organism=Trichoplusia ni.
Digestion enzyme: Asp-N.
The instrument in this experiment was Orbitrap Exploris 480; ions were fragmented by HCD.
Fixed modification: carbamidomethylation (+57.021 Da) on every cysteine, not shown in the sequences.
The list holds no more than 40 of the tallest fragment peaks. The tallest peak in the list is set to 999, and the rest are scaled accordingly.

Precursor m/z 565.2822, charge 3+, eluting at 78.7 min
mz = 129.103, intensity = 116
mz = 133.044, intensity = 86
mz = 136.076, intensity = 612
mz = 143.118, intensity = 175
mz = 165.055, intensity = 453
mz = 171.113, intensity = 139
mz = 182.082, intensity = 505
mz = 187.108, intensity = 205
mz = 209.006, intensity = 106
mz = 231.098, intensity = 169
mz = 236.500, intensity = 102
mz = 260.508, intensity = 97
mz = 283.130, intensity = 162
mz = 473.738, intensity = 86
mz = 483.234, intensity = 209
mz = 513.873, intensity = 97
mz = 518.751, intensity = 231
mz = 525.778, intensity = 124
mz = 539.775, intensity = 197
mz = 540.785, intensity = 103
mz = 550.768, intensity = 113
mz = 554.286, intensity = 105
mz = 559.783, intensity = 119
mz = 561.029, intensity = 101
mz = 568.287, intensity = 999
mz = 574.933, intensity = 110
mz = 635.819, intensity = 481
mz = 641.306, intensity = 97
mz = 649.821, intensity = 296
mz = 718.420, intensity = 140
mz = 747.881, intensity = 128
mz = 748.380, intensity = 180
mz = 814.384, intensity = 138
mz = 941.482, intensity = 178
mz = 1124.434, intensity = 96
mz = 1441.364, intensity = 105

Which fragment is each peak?
136.076 [imm Y]; 143.118 [a2]; 171.113 [b2]; 182.082 [y1]; 283.130 [y2]; 539.775 [b9(2+)]; 568.287 [b10(2+)]; 641.306 [y10(2+)]; 649.821 [b11(2+)]; 747.881 [b13-H2O(2+)]; 748.380 [b13-NH3(2+)]; 941.482 [b8]

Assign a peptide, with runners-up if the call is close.
VAIERAWDHGYLTY (confidence 99%)